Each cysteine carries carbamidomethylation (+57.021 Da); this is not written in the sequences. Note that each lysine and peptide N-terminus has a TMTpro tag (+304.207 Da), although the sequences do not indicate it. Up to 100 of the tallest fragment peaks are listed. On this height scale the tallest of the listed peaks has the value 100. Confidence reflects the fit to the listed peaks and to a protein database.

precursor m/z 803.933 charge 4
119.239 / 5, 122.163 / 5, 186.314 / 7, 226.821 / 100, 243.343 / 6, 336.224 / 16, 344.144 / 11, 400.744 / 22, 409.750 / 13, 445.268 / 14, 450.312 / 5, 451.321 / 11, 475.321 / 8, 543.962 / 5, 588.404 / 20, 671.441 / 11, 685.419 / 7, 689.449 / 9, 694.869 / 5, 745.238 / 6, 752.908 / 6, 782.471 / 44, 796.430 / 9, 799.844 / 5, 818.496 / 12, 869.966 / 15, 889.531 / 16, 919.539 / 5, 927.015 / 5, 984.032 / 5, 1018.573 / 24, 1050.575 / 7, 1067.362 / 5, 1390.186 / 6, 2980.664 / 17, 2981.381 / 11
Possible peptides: {"GLLTEAELDDIFSVQNLMHPAYK": "99%"}
Elemental formula: C133[13C]14H232N30[15N]4O43S
Theoretical neutral mass: 3211.7084 Da
Bonds covered: 15 of 22
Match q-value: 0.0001
Peak labels:
m/z 782.471: y4
m/z 1018.573: b7
m/z 588.404: b3
m/z 889.531: b6
m/z 869.966: y12 2+
m/z 818.496: b5
m/z 671.441: b4-H2O
m/z 451.321: y1
m/z 344.144: internal LDD
m/z 796.430: y11 2+
m/z 689.449: b4
m/z 475.321: b2
m/z 1050.575: y6
m/z 685.419: y3
m/z 752.908: y10 2+
m/z 984.032: y14 2+
m/z 919.539: y5
m/z 694.869: y9-NH3 2+

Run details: Enzyme: trypsin. Spectra were acquired on Orbitrap Fusion Lumos.